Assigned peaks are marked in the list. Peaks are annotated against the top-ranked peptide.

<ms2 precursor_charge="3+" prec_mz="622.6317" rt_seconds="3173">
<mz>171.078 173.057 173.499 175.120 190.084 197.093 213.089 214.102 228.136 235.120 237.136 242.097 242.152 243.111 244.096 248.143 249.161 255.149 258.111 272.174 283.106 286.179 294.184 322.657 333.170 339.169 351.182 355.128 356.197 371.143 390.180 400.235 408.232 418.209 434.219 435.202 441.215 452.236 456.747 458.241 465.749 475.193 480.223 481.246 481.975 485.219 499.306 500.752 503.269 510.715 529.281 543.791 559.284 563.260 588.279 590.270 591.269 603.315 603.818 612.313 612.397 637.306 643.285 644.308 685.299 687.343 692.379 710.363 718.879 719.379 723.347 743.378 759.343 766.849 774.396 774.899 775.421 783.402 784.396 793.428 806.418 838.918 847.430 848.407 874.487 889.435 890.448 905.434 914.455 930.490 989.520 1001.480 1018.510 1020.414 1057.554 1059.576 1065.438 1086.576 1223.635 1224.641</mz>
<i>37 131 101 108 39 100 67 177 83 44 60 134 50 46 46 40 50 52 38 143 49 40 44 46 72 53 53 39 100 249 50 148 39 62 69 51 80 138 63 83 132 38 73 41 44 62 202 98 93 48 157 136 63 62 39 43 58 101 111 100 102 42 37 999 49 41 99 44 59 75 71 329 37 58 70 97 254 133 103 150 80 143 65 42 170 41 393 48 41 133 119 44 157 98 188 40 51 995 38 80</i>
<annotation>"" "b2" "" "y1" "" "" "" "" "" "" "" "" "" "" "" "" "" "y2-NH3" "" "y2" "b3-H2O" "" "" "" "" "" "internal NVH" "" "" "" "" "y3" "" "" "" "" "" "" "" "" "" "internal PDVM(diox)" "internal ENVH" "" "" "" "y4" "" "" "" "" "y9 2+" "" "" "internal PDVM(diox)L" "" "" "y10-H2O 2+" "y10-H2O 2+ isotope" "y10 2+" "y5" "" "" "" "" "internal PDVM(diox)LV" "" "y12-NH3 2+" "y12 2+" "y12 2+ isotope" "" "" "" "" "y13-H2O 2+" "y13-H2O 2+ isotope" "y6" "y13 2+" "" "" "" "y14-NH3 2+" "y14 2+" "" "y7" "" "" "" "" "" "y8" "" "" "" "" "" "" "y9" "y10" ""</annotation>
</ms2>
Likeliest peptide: GDQENVHPDVM(diox)LVQPR
How sure: 90%
Also possible: none found
Mods: dioxidation on M11; Molecular formula: C77H124N24O28S; Monoisotopic mass: 1864.8738 Da; Precursor error: -0.3 ppm; Matched intensity: 37%; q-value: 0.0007

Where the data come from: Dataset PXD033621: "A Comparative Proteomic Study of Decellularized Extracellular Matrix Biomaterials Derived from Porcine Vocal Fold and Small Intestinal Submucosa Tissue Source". The sample was sourced from Sus scrofa. Sample conditions: material: small intestinal submucosa; treatment: decellularized (commercial). Protein digestion was performed with trypsin. For these measurements the instrument was Orbitrap Fusion.